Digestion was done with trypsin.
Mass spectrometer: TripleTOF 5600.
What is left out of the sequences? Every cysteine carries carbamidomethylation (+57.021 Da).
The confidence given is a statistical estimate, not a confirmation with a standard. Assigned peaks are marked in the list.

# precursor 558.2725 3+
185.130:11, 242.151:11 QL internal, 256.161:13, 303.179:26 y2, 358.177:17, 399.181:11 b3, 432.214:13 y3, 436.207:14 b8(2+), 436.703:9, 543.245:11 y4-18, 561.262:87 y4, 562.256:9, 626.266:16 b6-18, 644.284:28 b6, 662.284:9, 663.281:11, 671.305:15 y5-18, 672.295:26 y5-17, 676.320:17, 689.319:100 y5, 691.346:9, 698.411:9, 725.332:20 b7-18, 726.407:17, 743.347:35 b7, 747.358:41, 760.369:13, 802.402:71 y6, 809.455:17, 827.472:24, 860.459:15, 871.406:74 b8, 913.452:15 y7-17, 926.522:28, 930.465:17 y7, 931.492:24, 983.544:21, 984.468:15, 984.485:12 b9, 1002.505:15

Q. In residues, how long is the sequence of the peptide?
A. Length: 14 residues.

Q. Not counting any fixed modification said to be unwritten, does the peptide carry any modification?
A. Nope.

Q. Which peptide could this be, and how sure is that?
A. NFHTGSVQLQEEQR
Estimated confidence: near certain

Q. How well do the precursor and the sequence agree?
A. Theoretical m/z = 558.2728, thus error = -0.5 ppm.

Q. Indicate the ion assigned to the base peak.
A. The signal at m/z 689.319 is annotated y5: the last 5 residues (QEEQR), charge 1+.

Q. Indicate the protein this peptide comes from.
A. Uncharacterized protein (A0A8D0PYB7), residues 105 to 118; it is shared, with other genes numbering 7.